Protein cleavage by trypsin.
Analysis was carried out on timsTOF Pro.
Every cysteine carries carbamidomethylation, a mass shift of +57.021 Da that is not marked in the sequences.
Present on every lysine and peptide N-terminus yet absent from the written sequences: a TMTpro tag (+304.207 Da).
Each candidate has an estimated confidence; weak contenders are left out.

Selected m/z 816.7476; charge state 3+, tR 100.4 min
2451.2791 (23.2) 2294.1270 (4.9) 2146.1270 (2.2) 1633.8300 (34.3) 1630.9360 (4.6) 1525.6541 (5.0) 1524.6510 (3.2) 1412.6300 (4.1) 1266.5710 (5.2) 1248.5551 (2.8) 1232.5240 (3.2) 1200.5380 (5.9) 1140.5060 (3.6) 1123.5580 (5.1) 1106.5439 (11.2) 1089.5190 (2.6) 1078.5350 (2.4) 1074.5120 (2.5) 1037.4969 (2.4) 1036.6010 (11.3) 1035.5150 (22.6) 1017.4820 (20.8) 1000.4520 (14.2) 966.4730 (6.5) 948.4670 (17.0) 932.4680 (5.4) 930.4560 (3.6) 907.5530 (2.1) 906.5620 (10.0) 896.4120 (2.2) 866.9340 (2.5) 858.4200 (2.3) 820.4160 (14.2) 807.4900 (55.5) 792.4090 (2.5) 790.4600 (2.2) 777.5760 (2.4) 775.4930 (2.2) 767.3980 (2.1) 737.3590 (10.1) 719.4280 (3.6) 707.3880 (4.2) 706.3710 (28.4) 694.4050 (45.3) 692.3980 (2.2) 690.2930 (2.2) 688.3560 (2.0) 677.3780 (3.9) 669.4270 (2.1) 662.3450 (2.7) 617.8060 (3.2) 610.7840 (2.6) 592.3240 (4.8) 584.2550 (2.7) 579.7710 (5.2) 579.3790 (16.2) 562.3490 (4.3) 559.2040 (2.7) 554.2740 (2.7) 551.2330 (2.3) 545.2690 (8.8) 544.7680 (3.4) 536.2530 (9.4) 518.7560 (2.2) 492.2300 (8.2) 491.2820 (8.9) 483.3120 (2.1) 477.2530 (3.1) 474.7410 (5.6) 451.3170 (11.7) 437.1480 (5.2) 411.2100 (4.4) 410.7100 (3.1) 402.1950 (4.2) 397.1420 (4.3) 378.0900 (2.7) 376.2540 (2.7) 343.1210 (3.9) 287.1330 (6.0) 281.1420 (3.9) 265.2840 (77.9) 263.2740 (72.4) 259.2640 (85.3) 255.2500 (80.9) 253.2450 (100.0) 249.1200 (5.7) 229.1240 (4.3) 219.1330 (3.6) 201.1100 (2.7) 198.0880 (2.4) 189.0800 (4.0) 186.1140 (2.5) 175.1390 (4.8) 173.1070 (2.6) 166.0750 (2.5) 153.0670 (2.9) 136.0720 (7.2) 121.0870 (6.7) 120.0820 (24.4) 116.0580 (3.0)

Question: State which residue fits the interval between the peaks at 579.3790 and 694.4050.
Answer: The gap is 115.0260, which matches aspartate (D), residue mass 115.0269.

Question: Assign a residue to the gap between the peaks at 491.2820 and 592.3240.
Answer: A difference of 101.0420 is observed; it matches threonine (T), residue mass 101.0477.

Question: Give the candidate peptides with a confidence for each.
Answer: ADTNNQSACFEVIDQK
Match probability: 0.99
Other contenders: none found

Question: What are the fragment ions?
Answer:
- 451.32: y1
- 579.38: y2
- 694.41: y3
- 807.49: y4
- 906.56: y5
- 376.25: b1
- 491.28: b2
- 592.32: b3
- 706.37: b4
- 820.42: b5
- 948.47: b6
- 1035.52: b7
- 1106.54: b8
- 1266.57: b9
- 562.35: y2-NH3
- 677.38: y3-NH3
- 790.46: y4-NH3
- 688.36: b4-H2O
- 930.46: b6-H2O
- 1017.48: b7-H2O
- 1089.52: b8-NH3
- 1248.56: b9-H2O
- 1524.65: b11-H2O
- 1525.65: b11-NH3
- 287.13: internal QSA
- 437.15: internal CFE
- 120.08: F immonium
- 121.09: F immonium 13C

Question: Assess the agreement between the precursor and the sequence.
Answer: The computed m/z is 816.7489; the error is therefore -1.6 ppm.

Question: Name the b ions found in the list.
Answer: b1, b2, b3, b4, b5, b6, b7, b8 and b9.